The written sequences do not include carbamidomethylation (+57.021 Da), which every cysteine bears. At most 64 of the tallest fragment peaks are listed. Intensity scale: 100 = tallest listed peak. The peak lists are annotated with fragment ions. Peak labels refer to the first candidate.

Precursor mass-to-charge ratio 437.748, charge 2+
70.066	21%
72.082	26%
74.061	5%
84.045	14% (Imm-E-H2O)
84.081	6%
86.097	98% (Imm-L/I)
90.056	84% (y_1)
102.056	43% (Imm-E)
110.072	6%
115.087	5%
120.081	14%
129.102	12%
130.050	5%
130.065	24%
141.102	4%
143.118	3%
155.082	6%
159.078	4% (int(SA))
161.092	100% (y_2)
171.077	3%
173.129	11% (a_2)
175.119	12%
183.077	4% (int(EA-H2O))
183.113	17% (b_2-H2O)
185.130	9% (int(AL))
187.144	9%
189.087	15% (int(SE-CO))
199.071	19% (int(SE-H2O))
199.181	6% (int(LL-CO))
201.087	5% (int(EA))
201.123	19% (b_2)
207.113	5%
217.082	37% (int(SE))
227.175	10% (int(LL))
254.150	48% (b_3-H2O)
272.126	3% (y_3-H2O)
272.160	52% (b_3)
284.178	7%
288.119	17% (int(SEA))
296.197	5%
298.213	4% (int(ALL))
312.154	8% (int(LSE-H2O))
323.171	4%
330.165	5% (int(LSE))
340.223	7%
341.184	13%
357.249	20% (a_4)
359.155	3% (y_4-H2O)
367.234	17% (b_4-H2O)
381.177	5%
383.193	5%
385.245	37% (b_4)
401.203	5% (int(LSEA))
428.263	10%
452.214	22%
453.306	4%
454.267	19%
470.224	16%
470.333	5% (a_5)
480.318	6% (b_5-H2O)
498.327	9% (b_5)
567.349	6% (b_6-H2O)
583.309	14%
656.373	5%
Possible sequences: {"LSALLSEAA": "99%"}
Modifications: none
Elemental formula: C38H67N9O14
Explained intensity: 71%
Bond coverage: 6 of 8
Organism: Frankia alni

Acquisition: The material is from Frankia alni ACN14a. Conditions of this sample: strain: ACN14a. Peptides were produced with trypsin as the protease. Spectra from Q Exactive.